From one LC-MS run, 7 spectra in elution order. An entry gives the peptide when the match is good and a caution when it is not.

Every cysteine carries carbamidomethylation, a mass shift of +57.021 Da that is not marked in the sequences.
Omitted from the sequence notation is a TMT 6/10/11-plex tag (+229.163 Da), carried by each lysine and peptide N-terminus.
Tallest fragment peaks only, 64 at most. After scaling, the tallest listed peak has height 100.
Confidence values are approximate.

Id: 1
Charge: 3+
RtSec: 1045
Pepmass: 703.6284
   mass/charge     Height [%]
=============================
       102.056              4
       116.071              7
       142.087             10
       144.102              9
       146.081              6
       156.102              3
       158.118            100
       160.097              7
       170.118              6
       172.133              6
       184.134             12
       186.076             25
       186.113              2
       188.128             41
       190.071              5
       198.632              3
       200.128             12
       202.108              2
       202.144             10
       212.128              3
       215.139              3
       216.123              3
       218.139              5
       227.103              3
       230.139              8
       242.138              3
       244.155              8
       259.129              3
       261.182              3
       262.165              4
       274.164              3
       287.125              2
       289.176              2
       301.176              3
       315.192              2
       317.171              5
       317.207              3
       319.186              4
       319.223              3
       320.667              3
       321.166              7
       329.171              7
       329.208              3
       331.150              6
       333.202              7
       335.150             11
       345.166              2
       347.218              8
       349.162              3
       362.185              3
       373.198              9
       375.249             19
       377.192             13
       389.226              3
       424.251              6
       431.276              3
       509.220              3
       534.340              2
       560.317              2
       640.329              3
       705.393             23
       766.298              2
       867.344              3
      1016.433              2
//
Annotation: 335.150 y2, 766.298 y6, 867.344 y7, 424.251 b2, 640.329 b4, 320.667 b4++, 1016.433 b7, 362.185 b5-H2O++, 102.056 Imm-E
Suggested sequence: GHSETCDPETGVCDCR, 60%

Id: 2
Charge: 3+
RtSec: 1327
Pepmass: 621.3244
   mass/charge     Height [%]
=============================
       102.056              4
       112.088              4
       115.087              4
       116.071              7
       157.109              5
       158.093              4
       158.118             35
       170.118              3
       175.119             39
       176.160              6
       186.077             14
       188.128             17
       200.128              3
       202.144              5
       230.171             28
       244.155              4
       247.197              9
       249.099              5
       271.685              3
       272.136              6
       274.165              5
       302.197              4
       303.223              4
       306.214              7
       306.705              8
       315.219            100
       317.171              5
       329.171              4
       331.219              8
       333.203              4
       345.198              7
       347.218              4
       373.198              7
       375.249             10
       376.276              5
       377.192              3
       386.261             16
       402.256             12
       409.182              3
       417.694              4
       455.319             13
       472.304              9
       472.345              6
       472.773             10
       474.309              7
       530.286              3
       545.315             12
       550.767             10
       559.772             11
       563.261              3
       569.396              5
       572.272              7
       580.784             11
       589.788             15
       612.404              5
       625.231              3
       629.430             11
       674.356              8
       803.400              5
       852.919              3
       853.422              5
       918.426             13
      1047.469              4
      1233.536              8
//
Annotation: 175.119 y1, 629.430 y3, 315.219 y3++, 472.773 y6++, 530.286 y7++, 331.219 b1, 402.256 b2, 545.315 b3, 674.356 b4, 803.400 b5, 918.426 b6, 1047.469 b7, 1233.536 b9, 157.109 y1-H2O, 158.093 y1-NH3, 612.404 y3-NH3, 306.705 y3-NH3++, 303.223 a1, 455.319 int PK, 102.056 Imm-E, 112.088 Imm-R-NH3, 230.171 cleaved tag
Suggested sequence: TAE(me)EEDEADPKR, 85%
Elemental formula: C72[13C]8H130N18[15N]2O30

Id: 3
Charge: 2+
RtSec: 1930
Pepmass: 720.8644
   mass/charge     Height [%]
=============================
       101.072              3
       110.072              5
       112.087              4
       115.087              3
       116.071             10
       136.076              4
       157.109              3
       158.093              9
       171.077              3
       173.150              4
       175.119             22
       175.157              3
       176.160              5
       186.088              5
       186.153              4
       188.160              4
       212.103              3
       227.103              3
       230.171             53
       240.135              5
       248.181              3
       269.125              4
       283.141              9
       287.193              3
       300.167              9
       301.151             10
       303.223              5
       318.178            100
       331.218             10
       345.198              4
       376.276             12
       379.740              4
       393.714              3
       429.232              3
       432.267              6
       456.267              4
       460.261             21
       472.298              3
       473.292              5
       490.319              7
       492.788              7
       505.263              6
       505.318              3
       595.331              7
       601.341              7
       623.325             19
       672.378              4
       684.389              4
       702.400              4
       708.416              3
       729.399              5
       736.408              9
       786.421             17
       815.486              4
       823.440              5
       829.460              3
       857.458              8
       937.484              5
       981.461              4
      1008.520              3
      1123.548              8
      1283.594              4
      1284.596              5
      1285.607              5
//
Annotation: 175.119 y1, 318.178 y2, 981.461 y8, 331.218 b1, 460.261 b2, 623.325 b3, 736.408 b4, 823.440 b5, 937.484 b6, 1008.520 b7, 1123.548 b8, 157.109 y1-H2O, 158.093 y1-NH3, 300.167 y2-H2O, 301.151 y2-NH3, 303.223 a1, 432.267 a2, 595.331 a3, 708.416 a4, 186.088 int NA, 112.087 Imm-R-NH3, 136.076 Imm-Y, 230.171 cleaved tag
Suggested sequence: TEYLSNADE(me)R, 90%
Elemental formula: C58[13C]4H98N15[15N]O23

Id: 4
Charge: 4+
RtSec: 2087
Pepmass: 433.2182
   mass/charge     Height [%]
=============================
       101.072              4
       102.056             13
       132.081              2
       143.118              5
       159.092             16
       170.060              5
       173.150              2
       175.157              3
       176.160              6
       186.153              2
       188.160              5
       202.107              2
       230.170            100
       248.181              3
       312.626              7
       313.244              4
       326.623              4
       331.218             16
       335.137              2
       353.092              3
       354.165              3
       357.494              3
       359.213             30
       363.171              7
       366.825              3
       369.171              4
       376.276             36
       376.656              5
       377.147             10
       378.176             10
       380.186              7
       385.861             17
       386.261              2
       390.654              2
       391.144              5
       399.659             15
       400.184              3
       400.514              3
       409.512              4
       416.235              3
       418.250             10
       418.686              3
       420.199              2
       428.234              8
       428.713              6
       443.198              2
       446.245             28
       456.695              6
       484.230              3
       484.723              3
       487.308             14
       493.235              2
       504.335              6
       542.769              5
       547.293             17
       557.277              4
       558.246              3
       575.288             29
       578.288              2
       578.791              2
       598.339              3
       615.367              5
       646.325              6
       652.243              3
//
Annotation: 376.276 y1, 504.335 y2, 493.235 y5++, 542.769 y6++, 578.288 y7++, 359.213 b1, 446.245 b2, 575.288 b3, 646.325 b4, 487.308 y2-NH3, 615.367 y3-NH3, 484.230 y5-H2O++, 484.723 y5-NH3++, 428.234 b2-H2O, 557.277 b3-H2O, 331.218 a1, 418.250 a2, 547.293 a3, 428.713 precursor-H2O++++, 101.072 Imm-Q, 102.056 Imm-E, 159.092 Imm-W, 230.170 cleaved tag, 578.791 y7++ isotope
Suggested sequence: ESEAVEWQQK with a calcium ion in place of two protons (+37.947 Da); the site is not settled, 90%

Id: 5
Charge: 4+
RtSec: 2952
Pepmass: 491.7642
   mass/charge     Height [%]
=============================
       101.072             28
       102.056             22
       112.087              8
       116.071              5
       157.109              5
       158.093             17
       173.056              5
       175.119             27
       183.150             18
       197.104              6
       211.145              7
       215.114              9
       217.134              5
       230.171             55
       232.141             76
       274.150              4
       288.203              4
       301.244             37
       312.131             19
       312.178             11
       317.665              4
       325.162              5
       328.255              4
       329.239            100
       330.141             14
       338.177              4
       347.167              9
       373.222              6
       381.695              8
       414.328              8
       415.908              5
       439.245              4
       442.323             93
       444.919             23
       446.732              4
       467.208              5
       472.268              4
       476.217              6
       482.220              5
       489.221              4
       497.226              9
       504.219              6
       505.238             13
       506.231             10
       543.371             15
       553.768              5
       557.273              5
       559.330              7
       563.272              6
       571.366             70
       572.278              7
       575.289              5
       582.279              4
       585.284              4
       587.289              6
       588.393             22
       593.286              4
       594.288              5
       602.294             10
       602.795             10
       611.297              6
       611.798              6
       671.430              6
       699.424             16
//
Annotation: none
Suggested sequence: unassigned

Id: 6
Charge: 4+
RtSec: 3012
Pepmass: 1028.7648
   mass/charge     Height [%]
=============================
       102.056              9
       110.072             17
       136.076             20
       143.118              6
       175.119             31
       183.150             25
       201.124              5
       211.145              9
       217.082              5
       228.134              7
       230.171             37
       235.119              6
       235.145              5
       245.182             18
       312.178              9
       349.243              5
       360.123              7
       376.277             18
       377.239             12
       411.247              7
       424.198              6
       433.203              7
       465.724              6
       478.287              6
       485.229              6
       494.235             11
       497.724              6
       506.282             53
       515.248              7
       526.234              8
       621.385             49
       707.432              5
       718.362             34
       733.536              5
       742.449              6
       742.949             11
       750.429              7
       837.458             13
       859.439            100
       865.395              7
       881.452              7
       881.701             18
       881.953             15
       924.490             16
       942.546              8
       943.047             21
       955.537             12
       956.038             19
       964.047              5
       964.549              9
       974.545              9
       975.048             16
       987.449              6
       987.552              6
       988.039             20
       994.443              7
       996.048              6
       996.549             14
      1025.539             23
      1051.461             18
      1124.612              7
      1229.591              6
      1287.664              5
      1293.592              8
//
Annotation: 175.119 y1, 312.178 y2, 411.247 y3, 621.385 y5, 750.429 y6, 837.458 y7, 924.490 y8, 1025.539 y9, 1124.612 y10, 1287.664 y11, 377.239 b1, 506.282 b2, 718.362 b4, 865.395 b5, 994.443 b6, 1051.461 b7, 1293.592 b9, 1229.591 b9-CH4SO, 349.243 a1, 478.287 a2, 360.123 int PDM(ox), 102.056 Imm-E, 110.072 Imm-H, 136.076 Imm-Y, 230.171 cleaved tag
Suggested sequence: FEPDM(ox)EGLEPISTEKTEQASEYVTSSEPIVHR via the M+2 peak, 98%
Elemental formula: C173[13C]8H283N41[15N]2O63S

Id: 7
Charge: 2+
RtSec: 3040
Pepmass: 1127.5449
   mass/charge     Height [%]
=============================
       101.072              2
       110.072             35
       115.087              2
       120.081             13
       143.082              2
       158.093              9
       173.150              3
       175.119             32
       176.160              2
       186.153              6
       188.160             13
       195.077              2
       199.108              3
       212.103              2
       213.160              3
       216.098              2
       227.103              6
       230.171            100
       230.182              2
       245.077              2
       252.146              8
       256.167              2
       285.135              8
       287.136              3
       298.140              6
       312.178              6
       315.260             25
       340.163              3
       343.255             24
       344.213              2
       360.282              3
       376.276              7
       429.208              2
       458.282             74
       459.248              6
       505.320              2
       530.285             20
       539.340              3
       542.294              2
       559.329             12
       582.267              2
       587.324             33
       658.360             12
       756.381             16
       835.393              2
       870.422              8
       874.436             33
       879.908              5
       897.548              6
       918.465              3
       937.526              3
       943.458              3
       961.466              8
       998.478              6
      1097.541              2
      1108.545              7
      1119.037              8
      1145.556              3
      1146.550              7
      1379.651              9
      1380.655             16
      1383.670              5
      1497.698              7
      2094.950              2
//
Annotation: 175.119 y1, 312.178 y2, 459.248 y3, 530.285 y4, 756.381 y6, 870.422 y7, 998.478 y8, 1145.556 y9, 1379.651 y11, 343.255 b1, 458.282 b2, 587.324 b3, 658.360 b4, 874.436 b6, 961.466 b7, 1108.545 b8, 1383.670 b10, 1497.698 b11, 158.093 y1-NH3, 943.458 b7-H2O, 315.260 a1, 559.329 a3, 199.108 int PE-CO, 212.103 int NP, 227.103 int PE, 245.077 int DE, 285.135 int FH, 298.140 int PEA, 340.163 int QNP, 582.267 int PEAFH, 101.072 Imm-Q, 110.072 Imm-H, 120.081 Imm-F, 230.171 cleaved tag, 1146.550 y9 isotope, 1380.655 y11 isotope
Suggested sequence: LDEATDSFFQNPEAFHR via the M+1 peak, 99%
Elemental formula: C98[13C]4H146N25[15N]O32

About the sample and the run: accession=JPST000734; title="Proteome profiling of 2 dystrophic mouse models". Sample species: Mus musculus. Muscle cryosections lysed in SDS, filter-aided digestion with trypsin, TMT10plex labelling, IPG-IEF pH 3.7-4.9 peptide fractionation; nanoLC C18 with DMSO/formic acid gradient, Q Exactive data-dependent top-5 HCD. The sample: strain: C57BL/6 background; material: tibialis anterior muscle; health: mixed: healthy and Duchenne muscular dystrophy models; multiplexed genotypes: wild type, mdx, mdx52 (3 mice each); fraction: IEF fraction 32. Proteolytic enzyme: trypsin. The fragmentation method was HCD, and the measurements were made on Q Exactive.